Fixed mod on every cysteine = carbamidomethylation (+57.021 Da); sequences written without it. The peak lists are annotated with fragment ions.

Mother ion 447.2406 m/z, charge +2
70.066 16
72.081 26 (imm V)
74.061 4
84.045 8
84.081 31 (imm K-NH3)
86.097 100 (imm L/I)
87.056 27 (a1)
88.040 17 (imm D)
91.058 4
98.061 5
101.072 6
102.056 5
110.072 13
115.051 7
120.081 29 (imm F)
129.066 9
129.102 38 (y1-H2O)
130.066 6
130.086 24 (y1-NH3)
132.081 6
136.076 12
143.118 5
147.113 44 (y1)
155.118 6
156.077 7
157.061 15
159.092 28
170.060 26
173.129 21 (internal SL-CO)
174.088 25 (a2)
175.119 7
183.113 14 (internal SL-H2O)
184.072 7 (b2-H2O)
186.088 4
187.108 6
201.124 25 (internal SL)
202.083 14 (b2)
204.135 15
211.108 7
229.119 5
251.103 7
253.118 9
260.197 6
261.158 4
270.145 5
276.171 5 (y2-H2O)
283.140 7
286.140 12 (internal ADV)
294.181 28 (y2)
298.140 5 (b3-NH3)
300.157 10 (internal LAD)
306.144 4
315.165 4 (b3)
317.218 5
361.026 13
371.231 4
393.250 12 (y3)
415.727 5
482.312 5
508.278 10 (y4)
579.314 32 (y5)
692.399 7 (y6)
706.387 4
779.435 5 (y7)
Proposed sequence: NSLADVFK
Probability correct: 99%
PTMs: none; Formula: C40H64N10O13; Intensity explained: 65%; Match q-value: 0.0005; Precursor neutral mass: 892.467 Da; Order not shown by the fragments: none

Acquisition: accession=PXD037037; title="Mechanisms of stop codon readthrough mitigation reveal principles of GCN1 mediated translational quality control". The study covers Caenorhabditis elegans and Homo sapiens. Proteins were subjected to digestion with trypsin. How were the spectra acquired? On Q Exactive HF, using HCD.